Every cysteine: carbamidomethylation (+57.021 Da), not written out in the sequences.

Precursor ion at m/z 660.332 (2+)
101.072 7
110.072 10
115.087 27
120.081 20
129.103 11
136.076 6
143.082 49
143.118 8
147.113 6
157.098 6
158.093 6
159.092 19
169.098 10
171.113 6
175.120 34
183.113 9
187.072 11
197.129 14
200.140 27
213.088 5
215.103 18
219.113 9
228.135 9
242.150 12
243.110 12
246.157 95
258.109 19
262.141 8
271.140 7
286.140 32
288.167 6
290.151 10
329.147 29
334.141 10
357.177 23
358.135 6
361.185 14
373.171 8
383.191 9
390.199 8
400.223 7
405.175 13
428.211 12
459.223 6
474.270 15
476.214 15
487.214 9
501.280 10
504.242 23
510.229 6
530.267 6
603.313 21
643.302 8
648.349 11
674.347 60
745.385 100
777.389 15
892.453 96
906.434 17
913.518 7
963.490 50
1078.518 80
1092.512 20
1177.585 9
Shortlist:
1) AAVDAFAAELDAR	high, 99%
Elemental formula: C57H90N16O20 | Share of listed intensity explained: 67% | Backbone bonds with an ion: 11 of 12 | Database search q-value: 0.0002 | Protein match: NADP-dependent 3-hydroxy acid dehydrogenase YdfG (ydfG, A0ABY3Z3P7) | Measured neutral mass: 1318.649 Da | Residues the ladder does not order: none
Fragment ions: 115.09 a2, 120.08 imm(F), 143.08 b2, 143.12 AV-CO internal, 158.09 y1-NH3, 171.11 AV internal, 175.12 y1, 187.07 DA internal, 215.10 VD internal, 219.11 AF internal, 242.15 b3, 246.16 y2, 286.14 AVD internal, 290.15 AFA internal, 334.14 DAF internal, 357.18 b4, 361.19 y3, 405.18 DAFA internal, 428.21 b5, 474.27 y4, 603.31 y5, 674.35 y6, 745.39 y7, 892.45 y8, 963.49 y9, 1078.52 y10, 1177.59 y11

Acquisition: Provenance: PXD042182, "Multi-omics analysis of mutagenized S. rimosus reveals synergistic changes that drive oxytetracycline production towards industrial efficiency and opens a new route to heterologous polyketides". Sample origin: Streptomyces rimosus subsp. rimosus. Proteolysis: trypsin. Instrument | Q Exactive HF. Charge deconvolution was applied to those fragments whose charge was readable.